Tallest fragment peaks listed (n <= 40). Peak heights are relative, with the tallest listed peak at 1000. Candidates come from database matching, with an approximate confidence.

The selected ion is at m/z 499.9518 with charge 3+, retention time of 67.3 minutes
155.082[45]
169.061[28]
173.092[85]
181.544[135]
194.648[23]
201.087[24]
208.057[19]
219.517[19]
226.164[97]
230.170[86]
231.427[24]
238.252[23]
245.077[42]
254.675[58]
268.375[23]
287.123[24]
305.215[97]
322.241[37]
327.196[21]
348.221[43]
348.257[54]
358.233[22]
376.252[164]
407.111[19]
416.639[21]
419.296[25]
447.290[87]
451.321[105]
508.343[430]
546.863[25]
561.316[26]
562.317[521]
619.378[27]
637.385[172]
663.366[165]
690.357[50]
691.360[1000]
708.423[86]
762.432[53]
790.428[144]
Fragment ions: y1 = 451.321, y1(2+) = 226.164, y2 = 508.343, y2(2+) = 254.675, y3 = 637.385, y4 = 708.423, b1 = 376.252, b2 = 447.290, b3 = 562.317, b4 = 691.360, b5 = 790.428, y3-H2O = 619.378, a1 = 348.257, a2 = 419.296, a4 = 663.366, a5 = 762.432, internal AE-CO = 173.092, internal AE = 201.087, internal DE = 245.077, intact tag = 305.215
Candidates: {"[TMTpro]-AADEVAEGK[TMTpro]": "firm, 99%"}
Monoisotopic mass: 1496.8332 Da | Intensity explained: 83% | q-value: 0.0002 | Observed mass: 1496.834 Da

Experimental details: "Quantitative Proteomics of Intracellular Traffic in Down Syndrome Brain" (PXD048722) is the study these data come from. This sample is of Mus musculus origin. Sample details: strain: Ts65Dn x B6C3F1 offspring; material: cerebral cortex synaptic fraction; extract: Triton-insoluble synaptic fraction. Proteolytic enzyme: trypsin. The peptides were measured on Orbitrap Fusion.